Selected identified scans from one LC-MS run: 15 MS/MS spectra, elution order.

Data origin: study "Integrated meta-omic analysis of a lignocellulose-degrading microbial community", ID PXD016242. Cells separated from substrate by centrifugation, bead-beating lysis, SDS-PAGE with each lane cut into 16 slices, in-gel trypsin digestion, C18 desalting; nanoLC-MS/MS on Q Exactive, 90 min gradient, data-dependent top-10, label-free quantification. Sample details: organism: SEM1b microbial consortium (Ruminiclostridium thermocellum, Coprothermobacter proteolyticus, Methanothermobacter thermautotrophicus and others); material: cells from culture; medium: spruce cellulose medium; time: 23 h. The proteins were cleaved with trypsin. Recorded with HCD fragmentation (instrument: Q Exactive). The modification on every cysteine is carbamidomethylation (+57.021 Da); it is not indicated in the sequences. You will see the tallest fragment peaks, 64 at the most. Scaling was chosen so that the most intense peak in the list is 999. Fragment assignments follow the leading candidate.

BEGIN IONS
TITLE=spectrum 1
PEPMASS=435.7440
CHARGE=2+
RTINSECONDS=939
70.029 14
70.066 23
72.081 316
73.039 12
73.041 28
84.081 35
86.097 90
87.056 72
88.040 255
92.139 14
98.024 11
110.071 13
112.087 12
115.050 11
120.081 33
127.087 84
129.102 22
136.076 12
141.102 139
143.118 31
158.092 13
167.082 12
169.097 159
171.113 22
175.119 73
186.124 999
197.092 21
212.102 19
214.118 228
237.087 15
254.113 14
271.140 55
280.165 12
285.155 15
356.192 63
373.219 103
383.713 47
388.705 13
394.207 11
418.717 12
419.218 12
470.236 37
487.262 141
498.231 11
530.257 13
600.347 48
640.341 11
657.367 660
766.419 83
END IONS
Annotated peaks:
  186.124 a2
  657.367 y6
  72.081 imm(V)
  214.118 b2
  487.262 y4
  373.219 y3
  86.097 imm(L/I)
  175.119 y1
  87.056 a1
  356.192 y3-17
  271.140 b3
  600.347 y5
  470.236 y4-17
  143.118 internal GI-28
  70.066 imm(P)
  171.113 internal GI
  197.092 b2-17
  212.102 internal NP
  285.155 internal GIN
  254.113 b3-17
  158.092 y1-17
  112.087 imm(R-17)
  640.341 y6-17
Rank 1: NVGINPTR (prob. 0.99)
Mods: none
Intensity explained: 74%
From protein: 3-phosphoshikimate 1-carboxyvinyltransferase (aroA, A3DGD9)
Protein's organism: Acetivibrio thermocellus

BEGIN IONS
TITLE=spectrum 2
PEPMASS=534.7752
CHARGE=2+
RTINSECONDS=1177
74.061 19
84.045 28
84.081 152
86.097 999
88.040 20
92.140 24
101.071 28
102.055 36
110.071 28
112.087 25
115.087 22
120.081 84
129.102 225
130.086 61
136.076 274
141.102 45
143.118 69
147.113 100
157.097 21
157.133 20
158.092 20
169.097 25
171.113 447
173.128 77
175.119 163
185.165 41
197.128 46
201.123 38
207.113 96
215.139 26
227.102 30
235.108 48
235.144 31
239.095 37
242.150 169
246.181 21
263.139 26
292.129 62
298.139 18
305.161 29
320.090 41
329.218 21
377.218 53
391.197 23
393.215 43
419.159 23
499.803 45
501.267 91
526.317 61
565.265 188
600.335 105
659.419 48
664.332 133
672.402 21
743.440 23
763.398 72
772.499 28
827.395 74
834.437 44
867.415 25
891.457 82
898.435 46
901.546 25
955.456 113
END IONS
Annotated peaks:
  86.097 imm(L/I)
  171.113 b2
  136.076 imm(Y)
  129.102 y1-18
  565.265 y5
  242.150 b3
  84.081 imm(K-17)
  664.332 y6
  955.456 y9
  600.335 y6-64
  147.113 y1
  207.113 internal AY-28
  501.267 y5-64
  891.457 y9-64
  827.395 y7
  763.398 y7-64
  143.118 a2
  292.129 internal GAY
  130.086 y1-17
  235.108 internal AY
  898.435 y8
  834.437 y8-64
  393.215 y3
  320.090 internal GDM(ox)
  235.144 internal YV-28
  263.139 internal YV
  419.159 internal VGDM(ox)
  391.197 internal GAYV
  329.218 y3-64
  157.097 internal VG
  246.181 y2
  88.040 imm(D)
Rank 1: IGAYVGDM(ox)VK (prob. 0.99)
Mods: oxidation on M8
Intensity explained: 76%
From protein: Phosphomethylpyrimidine synthase 1 (thiC1, O27586)
Protein's organism: Methanothermobacter thermautotrophicus

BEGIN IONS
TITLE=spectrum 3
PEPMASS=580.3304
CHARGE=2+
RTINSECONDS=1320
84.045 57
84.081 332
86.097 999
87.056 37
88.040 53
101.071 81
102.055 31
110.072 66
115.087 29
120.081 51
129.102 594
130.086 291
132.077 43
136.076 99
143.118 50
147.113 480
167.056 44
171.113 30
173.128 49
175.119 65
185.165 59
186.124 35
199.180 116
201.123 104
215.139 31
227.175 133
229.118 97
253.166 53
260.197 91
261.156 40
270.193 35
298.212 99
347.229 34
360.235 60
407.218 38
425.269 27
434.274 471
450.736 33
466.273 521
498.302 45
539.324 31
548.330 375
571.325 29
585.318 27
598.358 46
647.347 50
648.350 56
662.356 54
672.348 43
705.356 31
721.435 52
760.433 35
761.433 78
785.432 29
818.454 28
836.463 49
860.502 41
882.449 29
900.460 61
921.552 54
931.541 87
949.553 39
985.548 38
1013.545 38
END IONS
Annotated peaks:
  86.097 imm(L/I)
  129.102 y1-18
  466.273 y8^2
  147.113 y1
  434.274 y8-64^2
  548.330 p-64^2
  84.081 imm(K-17)
  130.086 y1-17
  201.123 a2
  229.118 b2
  260.197 y2
  931.541 y8
  900.460 b8
  662.356 y6
  88.040 imm(D)
  836.463 b8-64
  598.358 y6-64
  498.302 b4
  949.553 b9-64
  985.548 a9
  1013.545 b9
  407.218 b7^2
  270.193 internal LR
  347.229 y3
  450.736 b8^2
  882.449 b8-18
  571.325 p-18^2
  818.454 y7
Rank 1: IDLRPAM(ox)SLK (prob. 0.99)
Mods: oxidation on M7
Intensity explained: 73%
From protein: Alanine racemase (Cthe_2697, A3DIW7)
Protein's organism: Acetivibrio thermocellus

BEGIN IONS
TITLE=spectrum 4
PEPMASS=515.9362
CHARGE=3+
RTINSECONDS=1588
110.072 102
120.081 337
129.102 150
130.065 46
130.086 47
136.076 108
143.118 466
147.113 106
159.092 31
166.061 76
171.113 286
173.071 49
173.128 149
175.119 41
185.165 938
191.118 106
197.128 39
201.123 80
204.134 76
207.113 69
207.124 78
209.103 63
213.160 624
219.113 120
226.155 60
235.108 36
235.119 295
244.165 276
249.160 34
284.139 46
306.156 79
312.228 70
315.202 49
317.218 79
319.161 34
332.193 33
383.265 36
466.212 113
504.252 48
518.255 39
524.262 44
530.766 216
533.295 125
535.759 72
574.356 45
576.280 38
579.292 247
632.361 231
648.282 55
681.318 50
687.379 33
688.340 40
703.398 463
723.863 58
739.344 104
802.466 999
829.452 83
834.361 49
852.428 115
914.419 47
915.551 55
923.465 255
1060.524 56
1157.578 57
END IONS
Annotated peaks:
  143.118 a2
  120.081 imm(F)
  171.113 b2
  244.165 y2
  923.465 y8
  579.292 y10^2
  530.766 y9^2
  129.102 y1-18
  852.428 y7
  136.076 imm(Y)
  147.113 y1
  739.344 y6
  110.072 imm(H)
  306.156 internal APH
  226.155 y2-18
  723.863 y13^2
  1157.578 y10
  1060.524 y9
  315.202 y3
  130.086 y1-17
  688.340 y12^2
  576.280 y5
Rank 1: VAFAPHAIYTCAPK (prob. 0.99)
Mods: only the fixed ones
Intensity explained: 36%
From protein: 5-methylthioadenosine/S-adenosylhomocysteine deaminase (mtaD, L7VN71)
Protein's organism: Thermoclostridium stercorarium

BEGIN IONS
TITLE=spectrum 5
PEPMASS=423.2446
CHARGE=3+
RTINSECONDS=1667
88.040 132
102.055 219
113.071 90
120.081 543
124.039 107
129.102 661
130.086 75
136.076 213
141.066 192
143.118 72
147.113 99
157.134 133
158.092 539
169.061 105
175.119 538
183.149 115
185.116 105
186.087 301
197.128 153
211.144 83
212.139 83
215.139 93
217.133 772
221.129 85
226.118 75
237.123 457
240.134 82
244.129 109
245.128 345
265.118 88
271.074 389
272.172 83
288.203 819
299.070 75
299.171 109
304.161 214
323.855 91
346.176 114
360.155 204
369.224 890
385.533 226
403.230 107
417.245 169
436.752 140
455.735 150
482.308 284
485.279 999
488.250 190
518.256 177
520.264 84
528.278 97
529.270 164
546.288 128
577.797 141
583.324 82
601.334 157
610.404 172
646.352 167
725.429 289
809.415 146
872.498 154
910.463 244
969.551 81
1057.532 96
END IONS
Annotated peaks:
  485.279 y8^2
  369.224 y3
  120.081 imm(F)
  158.092 a2
  175.119 y1
  186.087 b2
  725.429 y6
  482.308 y4
  360.155 internal PFD
  488.250 internal PFDK
  610.404 y5
  601.334 internal PFDKL
  872.498 y7
  436.752 y7^2
  88.040 imm(D)
  299.171 b3
  169.061 b2-17
  185.116 y3^2
  323.855 y8^3
  272.172 y2
  969.551 y8
Rank 1: NAIPFDKLPPR (prob. 0.99)
Mods: none
Intensity explained: 43%
From protein: Serine hydroxymethyltransferase (glyA, B5Y8G6)
Protein's organism: Coprothermobacter proteolyticus
Probable second peptide in the scan: LPFTYKDDLR (3+, m/z 423.23): b2 211.144, y2 288.203, y3 403.230, y4 518.256, y5 646.352, y6 809.415, y7 910.463, y8 1057.532

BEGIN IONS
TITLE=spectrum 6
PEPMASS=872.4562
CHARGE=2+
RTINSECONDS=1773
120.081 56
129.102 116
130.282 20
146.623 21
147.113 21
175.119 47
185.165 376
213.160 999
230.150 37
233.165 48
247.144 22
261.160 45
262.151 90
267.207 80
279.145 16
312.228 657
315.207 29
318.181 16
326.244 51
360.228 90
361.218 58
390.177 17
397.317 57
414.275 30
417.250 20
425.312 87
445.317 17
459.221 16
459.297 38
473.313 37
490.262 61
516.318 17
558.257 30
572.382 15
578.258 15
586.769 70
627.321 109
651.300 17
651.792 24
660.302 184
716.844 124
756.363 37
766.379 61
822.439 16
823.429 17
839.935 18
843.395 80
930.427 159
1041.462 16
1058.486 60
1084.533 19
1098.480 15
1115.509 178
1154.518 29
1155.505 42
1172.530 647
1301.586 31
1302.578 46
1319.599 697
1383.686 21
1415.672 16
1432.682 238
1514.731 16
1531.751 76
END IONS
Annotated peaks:
  213.160 b2
  1319.599 y12
  312.228 b3
  1172.530 y11
  185.165 a2
  1432.682 y13
  660.302 y12^2
  1115.509 y10
  930.427 y8
  716.844 y13^2
  627.321 y5
  360.228 internal VIF
  262.151 y2
  425.312 b4
  843.395 y7
  1531.751 y14
  586.769 y11^2
  766.379 y14^2
  490.262 y4
  1058.486 y9
  361.218 y3
  397.317 a4
  120.081 imm(F)
  326.244 internal LVI
  233.165 internal IF-28
  175.119 y1
  1302.578 y12-17
  261.160 internal IF
  1155.505 y11-17
  473.313 internal LVIF
  756.363 y6
  1301.586 y12-18
  558.257 y10^2
  1154.518 y11-18
  651.792 y12-17^2
  1383.686 b13
  417.250 internal VIFG
  390.177 internal FGGQ
  651.300 y12-18^2
  1041.462 y9-17
  318.181 internal IFG
  1514.731 y14-17
  1098.480 y10-17
  572.382 b5
  578.258 y11-17^2
Rank 1: VLVIFGGQSSEHEVSR (prob. 0.99)
Mods: none
Intensity explained: 91%

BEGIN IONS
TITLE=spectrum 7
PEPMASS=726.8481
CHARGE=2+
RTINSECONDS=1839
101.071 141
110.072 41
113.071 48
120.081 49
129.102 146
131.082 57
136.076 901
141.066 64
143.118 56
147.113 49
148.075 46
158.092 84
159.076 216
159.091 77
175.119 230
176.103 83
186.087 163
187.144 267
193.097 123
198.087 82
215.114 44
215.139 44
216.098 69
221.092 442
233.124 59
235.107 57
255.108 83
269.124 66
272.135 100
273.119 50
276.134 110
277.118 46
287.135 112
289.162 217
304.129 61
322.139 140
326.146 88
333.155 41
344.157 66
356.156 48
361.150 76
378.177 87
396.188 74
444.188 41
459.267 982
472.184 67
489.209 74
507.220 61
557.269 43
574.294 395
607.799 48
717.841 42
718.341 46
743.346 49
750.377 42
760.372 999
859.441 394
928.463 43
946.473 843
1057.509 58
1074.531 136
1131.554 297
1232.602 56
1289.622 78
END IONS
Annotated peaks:
  760.372 y6
  459.267 y4
  136.076 imm(Y)
  946.473 y8
  221.092 b2
  574.294 y5
  859.441 y7
  1131.554 y10
  175.119 y1
  289.162 y2
  159.076 internal GT
  186.087 internal GQ
  101.071 imm(Q)
  322.139 b3
  1074.531 y9
  193.097 a2
  287.135 internal TGQ
  272.135 y2-17
  158.092 y1-17
  255.108 internal GQS-18
  198.087 internal QS-18
  1289.622 y12
  159.091 imm(W)
  361.150 b4-18
  489.209 b5-18
  216.098 internal QS
  269.124 internal TGQ-18
  344.157 internal GTGQ
  141.066 internal GT-18
  507.220 b5
  304.129 b3-18
  1057.509 y9-17
  131.082 internal GT-28
  1232.602 y11
  273.119 internal GQS
  743.346 y6-17
  607.799 y11-18^2
  718.341 p-18^2+i
  557.269 y5-17
  928.463 y8-18
  717.841 p-18^2
Rank 1: YGTGQSVWDGINR (prob. 0.99)
Mods: none
Intensity explained: 83%

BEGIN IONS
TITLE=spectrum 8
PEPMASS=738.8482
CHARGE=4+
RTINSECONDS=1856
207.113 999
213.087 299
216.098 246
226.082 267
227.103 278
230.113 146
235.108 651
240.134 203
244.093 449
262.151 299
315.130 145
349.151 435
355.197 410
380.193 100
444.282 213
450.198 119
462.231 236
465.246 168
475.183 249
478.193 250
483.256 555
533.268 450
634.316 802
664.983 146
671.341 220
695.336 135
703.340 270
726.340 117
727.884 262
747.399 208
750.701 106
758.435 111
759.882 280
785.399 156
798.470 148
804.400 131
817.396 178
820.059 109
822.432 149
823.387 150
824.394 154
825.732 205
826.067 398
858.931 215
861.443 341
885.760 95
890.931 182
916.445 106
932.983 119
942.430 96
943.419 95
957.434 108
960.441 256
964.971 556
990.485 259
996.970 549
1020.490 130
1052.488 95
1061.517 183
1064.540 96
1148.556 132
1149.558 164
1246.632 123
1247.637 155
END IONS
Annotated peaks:
  207.113 a2
  235.108 b2
  964.971 y16-64^2
  483.256 internal PEKQ
  996.970 y16^2
  349.151 b3
  355.197 internal PEK
  826.067 y20^3+i
  759.882 y12^2
  703.340 y11^2
  727.884 y12-64^2
  960.441 b8
  478.193 b4
  475.183 internal PDFD
  671.341 y11-64^2
  858.931 y14-64^2
  825.732 y20^3
  890.931 y14^2
  817.396 y13^2
  785.399 y13-64^2
  822.432 y6
  664.983 y16^3
  315.130 internal ANE
  695.336 internal PEKQPD
  450.198 a4
  758.435 y6-64
  942.430 b8-18
  943.419 b8-17
  1052.488 y17-17^2
Rank 1: YANEPEKQPDFDLGM(ox)EHLCM(ox)VLRK (prob. 0.90)
Mods: oxidation on M15 and oxidation on M20
Intensity explained: 53%
From protein: Dihydroorotase (COPRO5265_0356, B5Y7H5)
Protein's organism: Coprothermobacter proteolyticus
Probable second peptide in the scan: LEHTINNLGASAENLTAAESR (3+, m/z 737.71): y2 262.151, b3 380.193, y4 462.231, y5 533.268, y6 634.316, y7 747.399, y8 861.443, y9 990.485, y10 1061.517, y11 1148.556

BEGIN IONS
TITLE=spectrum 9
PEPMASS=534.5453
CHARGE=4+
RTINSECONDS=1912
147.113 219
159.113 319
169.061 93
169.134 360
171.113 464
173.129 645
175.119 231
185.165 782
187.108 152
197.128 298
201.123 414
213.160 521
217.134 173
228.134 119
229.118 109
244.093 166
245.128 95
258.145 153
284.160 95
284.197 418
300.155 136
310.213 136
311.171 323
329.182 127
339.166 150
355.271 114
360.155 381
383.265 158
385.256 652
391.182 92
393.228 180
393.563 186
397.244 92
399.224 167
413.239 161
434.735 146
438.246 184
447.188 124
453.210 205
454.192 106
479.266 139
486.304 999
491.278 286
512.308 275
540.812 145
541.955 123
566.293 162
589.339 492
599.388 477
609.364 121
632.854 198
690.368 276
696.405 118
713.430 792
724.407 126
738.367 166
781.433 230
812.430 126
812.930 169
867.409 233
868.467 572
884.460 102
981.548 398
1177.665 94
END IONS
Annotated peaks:
  185.165 a2
  868.467 y9
  213.160 b2
  589.339 y12^2
  284.197 b3
  981.548 y10
  360.155 internal PFD
  491.278 y10^2
  690.368 y14^2
  512.308 b5
  781.433 y8
  147.113 y1
  632.854 y13^2
  393.563 y12^3+i
  438.246 y4
  393.228 y12^3
  812.930 y16^2+i
  399.224 internal VAVE
  383.265 b4
  258.145 internal LSG
  434.735 y9^2
  540.812 y11^2
  310.213 internal PVL
  300.155 internal AVE
  724.407 y7
  812.430 y16^2
  447.188 internal PFDS
  541.955 y16^3
  609.364 b6
  355.271 a4
  284.160 internal SPV
  1177.665 y12
  397.244 internal SPVL
Rank 1: IVAVEPFDSPVLSGGTKGPHK (prob. 0.99)
Mods: none
Intensity explained: 48%
From protein: Cysteine synthase (Cthe_1840, A3DGI2)
Protein's organism: Acetivibrio thermocellus

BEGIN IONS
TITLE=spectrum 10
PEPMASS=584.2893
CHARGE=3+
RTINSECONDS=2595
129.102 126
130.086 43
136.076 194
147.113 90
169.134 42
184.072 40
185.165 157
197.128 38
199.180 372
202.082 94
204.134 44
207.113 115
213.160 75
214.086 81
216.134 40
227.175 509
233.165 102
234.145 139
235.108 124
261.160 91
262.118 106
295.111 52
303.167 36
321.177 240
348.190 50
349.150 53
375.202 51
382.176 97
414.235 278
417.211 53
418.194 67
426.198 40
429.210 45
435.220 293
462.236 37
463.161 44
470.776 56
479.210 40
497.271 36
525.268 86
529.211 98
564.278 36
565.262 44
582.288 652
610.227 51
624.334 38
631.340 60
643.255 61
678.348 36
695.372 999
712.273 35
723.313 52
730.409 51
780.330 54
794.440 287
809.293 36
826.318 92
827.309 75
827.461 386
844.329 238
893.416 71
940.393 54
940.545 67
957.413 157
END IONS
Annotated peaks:
  695.372 y6
  582.288 y5
  435.220 y4
  794.440 y7
  414.235 internal SNLV
  321.177 y3
  844.329 b8
  136.076 imm(Y)
  185.165 internal LV-28
  957.413 b9
  234.145 y2
  129.102 y1-18
  235.108 b2
  207.113 a2
  262.118 internal FN
  233.165 internal IF-28
  529.211 b4
  382.176 b3
  202.082 internal SN
  826.318 b8-18
  261.160 internal IF
  147.113 y1
  827.309 b8-17
  213.160 internal LV
  893.416 b9-64
  418.194 y4-17
  643.255 b6
  780.330 b8-64
  940.393 b9-17
  349.150 internal FNS
  417.211 y4-18
  295.111 internal FM(ox)
  375.202 internal IFN
  348.190 y6^2
  565.262 y5-17
  130.086 y1-17
  184.072 internal SN-18
  216.134 y2-18
  462.236 internal IFNS
  564.278 y5-18
  678.348 y6-17
  303.167 y3-18
  712.273 b7-18
Rank 1: YAFM(ox)GGSNLVIFNSSK (prob. 0.99)
Mods: oxidation on M4
Intensity explained: 73%
From protein: Extracellular solute-binding protein family 1 (Cthe_1020, A3DE73)
Protein's organism: Acetivibrio thermocellus
Probable second peptide in the scan: LLLPVDNVVGK (2+, m/z 583.86): y2 204.134, b2 227.175, y6 631.340, y7 730.409, y8 827.461, y9 940.545

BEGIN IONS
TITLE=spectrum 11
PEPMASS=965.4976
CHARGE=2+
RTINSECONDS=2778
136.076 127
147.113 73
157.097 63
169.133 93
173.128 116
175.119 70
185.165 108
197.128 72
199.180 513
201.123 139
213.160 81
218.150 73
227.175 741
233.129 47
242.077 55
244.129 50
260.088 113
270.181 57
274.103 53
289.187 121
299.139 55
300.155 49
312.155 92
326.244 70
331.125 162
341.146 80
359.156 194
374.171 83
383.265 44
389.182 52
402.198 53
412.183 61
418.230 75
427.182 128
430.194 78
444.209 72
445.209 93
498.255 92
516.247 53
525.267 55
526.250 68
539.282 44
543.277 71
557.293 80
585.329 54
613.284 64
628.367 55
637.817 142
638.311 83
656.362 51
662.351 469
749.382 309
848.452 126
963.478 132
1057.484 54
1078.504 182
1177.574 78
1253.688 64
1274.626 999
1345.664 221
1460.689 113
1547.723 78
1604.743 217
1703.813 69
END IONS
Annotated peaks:
  1274.626 y12
  227.175 b2
  199.180 a2
  662.351 y6
  749.382 y7
  1345.664 y13
  1604.743 y16
  359.156 internal VGSD
  1078.504 y10
  331.125 internal GSDA
  637.817 y12^2
  201.123 y2-17
  963.478 y9
  427.182 internal PVDD
  848.452 y8
  289.187 y3
  260.088 internal GSD
  1460.689 y14
  185.165 internal LV-28
  169.133 internal PV-28
  445.209 internal PFEA
  312.155 internal PVD
  374.171 internal PFE
  213.160 internal LV
  1177.574 y11
  1547.723 y15
  418.230 y4
  147.113 y1
  218.150 y2
  197.128 internal PV
  326.244 b3
  1703.813 y17
  526.250 internal PVDDV
  613.284 internal PVDDVS
  157.097 internal VG
  270.181 internal LVG
  242.077 internal GSD-18
  628.367 a7
  585.329 b6
  274.103 internal SDA
  516.247 internal PFEAA
  656.362 b7
  244.129 internal VGS
  383.265 b4
Rank 1: LLVGSDAPVDDVSPFEAAK (prob. 0.99)
Mods: none
Intensity explained: 83%
From protein: Amidohydrolase family (COPRO5265_1117, B5Y9H8)
Protein's organism: Coprothermobacter proteolyticus

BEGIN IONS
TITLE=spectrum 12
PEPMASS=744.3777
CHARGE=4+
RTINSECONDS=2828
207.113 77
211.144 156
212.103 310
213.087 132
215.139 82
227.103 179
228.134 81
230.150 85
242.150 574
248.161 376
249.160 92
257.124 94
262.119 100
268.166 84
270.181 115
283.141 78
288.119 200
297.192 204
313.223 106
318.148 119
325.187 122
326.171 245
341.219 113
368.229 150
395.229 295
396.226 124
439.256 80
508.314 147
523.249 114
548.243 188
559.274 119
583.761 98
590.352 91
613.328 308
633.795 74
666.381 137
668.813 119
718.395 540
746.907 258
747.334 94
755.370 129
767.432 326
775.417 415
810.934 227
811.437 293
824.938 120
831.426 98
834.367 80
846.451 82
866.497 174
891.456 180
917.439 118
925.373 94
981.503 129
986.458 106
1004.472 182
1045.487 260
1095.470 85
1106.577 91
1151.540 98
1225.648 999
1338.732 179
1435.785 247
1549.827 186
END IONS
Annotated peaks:
  1225.648 y11-18
  242.150 b3
  718.395 y13-18^2
  775.417 y15-18^2
  248.161 y2
  767.432 y7
  212.103 internal GGP
  613.328 y11-18^2
  395.229 y3
  811.437 y16-18^2+i
  746.907 y14-18^2
  1435.785 y13-18
  810.934 y16-18^2
  1549.827 y15-18
  1004.472 b10
  1338.732 y12-18
  866.497 y8
  211.144 internal PL
  508.314 y4
  666.381 y6
  325.187 internal GGPL
  668.813 b13^2
  318.148 internal AVM(ox)
  917.439 b9
  270.181 internal VAV
  341.219 b4
  986.458 b10-18
  313.223 a4
  262.119 internal FN
  1151.540 b11
  257.124 internal NAA
  230.150 y2-18
  268.166 internal GPL
  846.451 y17-18^2
  283.141 internal AGGP
Rank 1: AVAVM(ox)DKADSFNAAGGPLFTEVTSALFTK (prob. 0.90)
Mods: oxidation on M5
Intensity explained: 68%
From protein: Pyruvate flavodoxin/ferredoxin oxidoreductase domain protein (Cthe_2392, A3DI15)
Protein's organism: Acetivibrio thermocellus
Probable second peptide in the scan: DPIIFAM(ox)ANPTPEIM(ox)PDEAK (3+, m/z 744.69): b2 213.087, b3 326.171, b4 439.256, y5 559.274, y9 1045.487

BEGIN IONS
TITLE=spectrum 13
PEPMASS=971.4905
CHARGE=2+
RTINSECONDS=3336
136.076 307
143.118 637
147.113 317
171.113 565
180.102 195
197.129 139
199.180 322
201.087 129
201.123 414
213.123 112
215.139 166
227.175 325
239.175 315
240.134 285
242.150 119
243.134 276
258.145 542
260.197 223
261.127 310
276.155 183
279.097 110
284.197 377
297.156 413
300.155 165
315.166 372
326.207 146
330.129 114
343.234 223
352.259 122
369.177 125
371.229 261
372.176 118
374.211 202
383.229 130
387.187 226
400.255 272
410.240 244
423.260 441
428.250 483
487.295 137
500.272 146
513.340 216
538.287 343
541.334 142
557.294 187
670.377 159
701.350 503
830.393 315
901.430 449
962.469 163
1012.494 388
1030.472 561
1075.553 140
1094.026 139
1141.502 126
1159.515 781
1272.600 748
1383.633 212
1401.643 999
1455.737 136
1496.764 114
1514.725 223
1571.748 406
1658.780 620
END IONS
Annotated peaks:
  1401.643 y11
  1159.515 y9
  1272.600 y10
  143.118 a2
  1658.780 y14
  171.113 b2
  1030.472 y8
  258.145 internal ISG
  701.350 y5
  428.250 b5
  901.430 y7
  423.260 y3
  201.123 internal IS
  1571.748 y13
  284.197 b3
  538.287 y4
  227.175 internal LI
  199.180 internal LI-28
  147.113 y1
  830.393 y6
  136.076 imm(Y)
  240.134 internal ISG-18
  243.134 internal IE
  400.255 a5
  371.229 b4
  410.240 b5-18
  387.187 internal SGIE
  260.197 y2
  1514.725 y12
  343.234 a4
  513.340 a6
  1383.633 y11-18
  215.139 internal IE-28
  300.155 internal GIE
  670.377 b7
  541.334 b6
  201.087 internal EA
  1141.502 y9-18
  372.176 internal ELE
  330.129 internal EEA
  279.097 internal YD
Rank 1: GLISGIELEEAEYDYLK (prob. 0.99)
Mods: none
Intensity explained: 76%
From protein: TolC family protein (Cthe_1765, A3DGA7)
Protein's organism: Acetivibrio thermocellus

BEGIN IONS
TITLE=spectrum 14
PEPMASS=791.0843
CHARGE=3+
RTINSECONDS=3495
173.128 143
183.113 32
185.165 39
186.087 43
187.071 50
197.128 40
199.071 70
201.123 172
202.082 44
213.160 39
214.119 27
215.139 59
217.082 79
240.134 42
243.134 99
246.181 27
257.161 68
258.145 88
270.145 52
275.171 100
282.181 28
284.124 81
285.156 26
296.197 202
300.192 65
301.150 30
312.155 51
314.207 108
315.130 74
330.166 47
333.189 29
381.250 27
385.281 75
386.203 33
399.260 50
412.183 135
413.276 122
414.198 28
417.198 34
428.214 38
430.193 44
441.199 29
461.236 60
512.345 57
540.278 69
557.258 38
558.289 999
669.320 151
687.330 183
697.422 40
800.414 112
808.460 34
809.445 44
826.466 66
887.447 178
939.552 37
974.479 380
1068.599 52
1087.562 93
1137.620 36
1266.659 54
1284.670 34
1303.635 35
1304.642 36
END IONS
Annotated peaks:
  558.289 y5
  974.479 y9
  296.197 b3-18
  687.330 y6
  887.447 y8
  201.123 b2
  669.320 y6-18
  173.128 a2
  412.183 internal PGEQ
  413.276 b4
  800.414 y7
  314.207 b3
  275.171 y2
  243.134 internal EL
  1087.562 y10
  258.145 y2-17
  284.124 internal EPG
  217.082 internal ES
  385.281 a4
  315.130 internal NAE
  199.071 internal ES-18
  540.278 y5-18
  257.161 y2-18
  826.466 b8
  300.192 internal SLV
  461.236 y4
  215.139 internal EL-28
  512.345 b5
  1266.659 b12-18
  1068.599 b10
  312.155 internal LES-18
  399.260 internal SLVV
  187.071 internal GE
  330.166 internal LES
  809.445 b8-17
  186.087 internal NA
  697.422 b7
  213.160 internal LV
  185.165 internal LV-28
  428.214 internal NAEL
  939.552 b9
  1304.642 y12+i
  1137.620 b11-18
  1303.635 y12
  417.198 internal SEIS
  808.460 b8-18
  1284.670 b12
  386.203 y3-18
  183.113 b2-18
  282.181 internal SLV-18
  414.198 internal VNAE
  214.119 internal VN
  285.156 internal VNA
Rank 1: LSLVVNAELESEISSLEPGEQK (prob. 0.99)
Mods: none
Intensity explained: 93%
From protein: GTP-dependent nucleic acid-binding protein EngD (COPRO5265_1291, B5Y9Z6)
Protein's organism: Coprothermobacter proteolyticus

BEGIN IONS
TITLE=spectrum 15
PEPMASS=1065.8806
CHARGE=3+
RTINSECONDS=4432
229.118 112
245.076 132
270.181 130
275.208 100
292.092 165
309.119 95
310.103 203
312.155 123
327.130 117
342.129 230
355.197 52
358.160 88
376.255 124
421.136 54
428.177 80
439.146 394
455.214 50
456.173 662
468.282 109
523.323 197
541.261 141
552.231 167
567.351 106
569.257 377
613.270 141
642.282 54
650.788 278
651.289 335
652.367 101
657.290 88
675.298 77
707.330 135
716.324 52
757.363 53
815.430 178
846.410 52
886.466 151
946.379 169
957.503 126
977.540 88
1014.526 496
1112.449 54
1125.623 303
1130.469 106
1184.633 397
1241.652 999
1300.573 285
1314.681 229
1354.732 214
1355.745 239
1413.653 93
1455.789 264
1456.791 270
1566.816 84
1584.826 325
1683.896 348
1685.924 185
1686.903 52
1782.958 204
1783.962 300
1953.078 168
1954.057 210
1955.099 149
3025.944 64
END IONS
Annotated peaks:
  1241.652 y12
  456.173 b4
  1014.526 y9
  1184.633 y11
  439.146 b4-17
  569.257 b5
  1683.896 y16
  1584.826 y15
  1125.623 y22^2
  1783.962 y17+i
  1300.573 b12
  1456.791 y14+i
  1455.789 y14
  1355.745 y13+i
  342.129 internal PDE
  1354.732 y13
  1782.958 y17
  310.103 b3-17
  523.323 y4
  815.430 y6
  946.379 b8
  1953.078 y19
  552.231 b5-17
  886.466 y7
  541.261 a5
  245.076 internal DE
  270.181 internal GIV
  957.503 y8
  376.255 y3
  327.130 b3
  229.118 internal VE
  468.282 internal PSIGI
  567.351 internal PSIGIV
  1130.469 b10
  652.367 y5
  275.208 y2
  309.119 b3-18
  1413.653 b13
  358.160 internal DEI
  1566.816 y15-18
  428.177 a4
  1112.449 b10-18
  716.324 b6
  355.197 internal PSIG
  455.214 internal PDEI
Rank 1: NPDEIFDDPSIGIVVETIGGIGAAYEFTKK (prob. 0.99)
Mods: none
Intensity explained: 79%
From protein: Homoserine dehydrogenase (Cthe_1376, A3DF79)
Protein's organism: Acetivibrio thermocellus